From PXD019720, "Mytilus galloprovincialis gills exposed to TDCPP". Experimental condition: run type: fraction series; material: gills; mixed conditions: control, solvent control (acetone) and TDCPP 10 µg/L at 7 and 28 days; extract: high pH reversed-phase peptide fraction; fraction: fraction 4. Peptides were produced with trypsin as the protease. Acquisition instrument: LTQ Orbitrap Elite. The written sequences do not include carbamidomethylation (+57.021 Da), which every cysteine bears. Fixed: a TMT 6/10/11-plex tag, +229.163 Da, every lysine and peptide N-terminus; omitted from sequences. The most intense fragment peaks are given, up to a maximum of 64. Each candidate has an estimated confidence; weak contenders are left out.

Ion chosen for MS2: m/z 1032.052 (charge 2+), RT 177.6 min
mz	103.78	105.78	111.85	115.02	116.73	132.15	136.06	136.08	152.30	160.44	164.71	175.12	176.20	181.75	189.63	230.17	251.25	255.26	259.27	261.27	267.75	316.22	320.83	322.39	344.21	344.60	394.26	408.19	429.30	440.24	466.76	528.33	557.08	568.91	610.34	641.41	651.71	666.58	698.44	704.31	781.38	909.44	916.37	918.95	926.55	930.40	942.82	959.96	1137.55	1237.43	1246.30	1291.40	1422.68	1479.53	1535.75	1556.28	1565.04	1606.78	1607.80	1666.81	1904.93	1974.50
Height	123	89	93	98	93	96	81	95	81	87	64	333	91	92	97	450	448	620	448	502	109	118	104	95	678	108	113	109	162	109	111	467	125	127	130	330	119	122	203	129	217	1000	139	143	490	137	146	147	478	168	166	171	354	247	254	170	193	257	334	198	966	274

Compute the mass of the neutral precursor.
2062.089 Da, i.e. (m/z − 1.00728) × 2.

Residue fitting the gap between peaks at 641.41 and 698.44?
The spacing comes out at 57.03. That corresponds to glycine (G), residue mass 57.02.

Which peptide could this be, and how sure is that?
1. NIALGIDIDQYNLTDR: 0.99

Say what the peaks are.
[(136.08, "immonium Y"), (175.12, "y1"), (230.17, "intact tag"), (316.22, "a1"), (344.21, "b1"), (429.30, "a2"), (528.33, "b3"), (641.41, "b4"), (698.44, "b5"), (781.38, "y6"), (909.44, "y7"), (926.55, "b7"), (1137.55, "y9"), (1422.68, "y12"), (1535.75, "y13"), (1606.78, "y14"), (1607.80, "y14 iso1")]

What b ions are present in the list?
b1, b3, b4, b5 and b7.